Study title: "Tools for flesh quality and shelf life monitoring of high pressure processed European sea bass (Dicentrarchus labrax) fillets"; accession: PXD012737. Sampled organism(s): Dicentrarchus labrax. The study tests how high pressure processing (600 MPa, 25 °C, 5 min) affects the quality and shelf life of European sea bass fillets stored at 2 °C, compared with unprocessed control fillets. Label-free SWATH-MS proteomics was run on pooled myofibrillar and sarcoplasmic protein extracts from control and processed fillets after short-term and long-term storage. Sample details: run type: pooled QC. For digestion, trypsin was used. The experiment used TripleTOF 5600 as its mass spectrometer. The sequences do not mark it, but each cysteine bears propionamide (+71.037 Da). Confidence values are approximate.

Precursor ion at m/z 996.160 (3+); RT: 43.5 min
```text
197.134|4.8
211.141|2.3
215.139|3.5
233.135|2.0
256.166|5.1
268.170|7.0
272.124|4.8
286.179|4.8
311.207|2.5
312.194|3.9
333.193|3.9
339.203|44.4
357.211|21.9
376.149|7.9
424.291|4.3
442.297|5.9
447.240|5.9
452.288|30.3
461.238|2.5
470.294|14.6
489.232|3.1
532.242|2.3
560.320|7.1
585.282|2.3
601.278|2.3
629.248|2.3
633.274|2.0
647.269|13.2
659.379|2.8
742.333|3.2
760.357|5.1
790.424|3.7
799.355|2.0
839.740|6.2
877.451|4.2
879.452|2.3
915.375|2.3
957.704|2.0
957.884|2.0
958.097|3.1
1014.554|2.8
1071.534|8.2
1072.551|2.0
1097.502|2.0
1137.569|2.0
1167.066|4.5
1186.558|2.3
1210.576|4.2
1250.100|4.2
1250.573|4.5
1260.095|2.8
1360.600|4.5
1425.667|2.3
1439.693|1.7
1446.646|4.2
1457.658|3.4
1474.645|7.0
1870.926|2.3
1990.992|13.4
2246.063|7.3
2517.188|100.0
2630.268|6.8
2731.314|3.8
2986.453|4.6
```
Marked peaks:
* 333.193 = y2 +WK
* 447.240 = y3 +N
* 560.320 = y4 +L
* 659.379 = y5 +V
* 790.424 = y6 +M
* 877.451 = y7 +S
* 1071.534 = y9 +GH
* 1186.558 = y10 +D
* 1360.600 = y11 +C
* 1474.645 = y12 +N
* 1870.926 = y16
* 2246.063 = y19 +PYD
* 1167.066 = y20^2 +S
* 1210.576 = y21^2 +S
* 2517.188 = y22 +P
* 2630.268 = y23 +I
* 2731.314 = y24 +T
* 256.166 = b3 +AAL
* 357.211 = b4 +T
* 470.294 = b5 +I
* 585.282 = y10-17^2
* 1457.658 = y12-17
* 1250.100 = y22-18^2
* 1250.573 = y22-17^2
* 339.203 = b4-18
* 452.288 = b5-18
* 2986.453 = parent
* 215.139 = int. LT
* 272.124 = int. PSS
* 376.149 = int. PYD
* 489.232 = int. PYDI
* 532.242 = int. PSSPY
* 647.269 = int. PSSPYD
Peptide call: AALTIPSSPYDIGLLNCDGHSMVLNWK [99%]
Mods: only the fixed ones
Elemental formula: C133H208N34O40S2
Monoisotopic mass: 2985.4728 Da
Intensity explained: 76%
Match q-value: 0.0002
From protein: Myomesin-2 (myom2b, A0A8P4G035)
Position in protein: 616-642
Organism: Dicentrarchus labrax
Order taken from the database: A1-L3, P9-D11, I12-L15, G19-H20, W26-K27